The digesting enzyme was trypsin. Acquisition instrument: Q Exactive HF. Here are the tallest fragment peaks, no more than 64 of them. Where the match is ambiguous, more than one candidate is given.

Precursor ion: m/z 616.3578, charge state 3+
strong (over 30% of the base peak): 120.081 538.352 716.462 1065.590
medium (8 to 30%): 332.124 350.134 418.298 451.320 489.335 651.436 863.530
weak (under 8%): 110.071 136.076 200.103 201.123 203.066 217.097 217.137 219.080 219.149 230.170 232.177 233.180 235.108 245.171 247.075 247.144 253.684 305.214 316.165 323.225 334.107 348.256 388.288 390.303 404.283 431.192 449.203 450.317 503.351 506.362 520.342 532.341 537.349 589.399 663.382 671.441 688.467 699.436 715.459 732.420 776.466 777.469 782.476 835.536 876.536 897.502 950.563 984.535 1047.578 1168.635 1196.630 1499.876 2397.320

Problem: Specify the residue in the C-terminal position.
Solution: Lysine [K].

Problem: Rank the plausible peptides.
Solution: (+304.21)-LAQVFSDMISK(+304.21)
Match confidence: near certain, 99%
Competing matches: none close

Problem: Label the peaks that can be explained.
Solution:
- immonium F, 120.08
- internal-AQ, 200.10
- internal-IS, 201.12
- internal-SD, 203.07
- internal-FS-H2O, 217.10
- internal-DM-CO, 219.08
- internal-VF-CO, 219.15
- internal-FS, 235.11
- internal-DM, 247.08
- internal-VF, 247.14
- tag ion, 305.21
- internal-FSD-H2O, 332.12
- internal-SDM, 334.11
- internal-FSD, 350.13
- a(1), 390.30
- b(1), 418.30
- internal-VFSD, 449.20
- y(1), 451.32
- b(2), 489.34
- y(2)-H2O, 520.34
- y(2), 538.35
- a(3), 589.40
- y(3), 651.44
- a(4), 688.47
- b(4)-NH3, 699.44
- b(4), 716.46
- y(4), 782.48
- a(5), 835.54
- b(5), 863.53
- y(5), 897.50
- b(6), 950.56
- y(6), 984.54
- b(7)-H2O, 1047.58
- b(7), 1065.59
- a(8), 1168.64
- b(8), 1196.63

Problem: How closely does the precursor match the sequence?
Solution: Expected m/z 616.3579; deviation -0.2 ppm.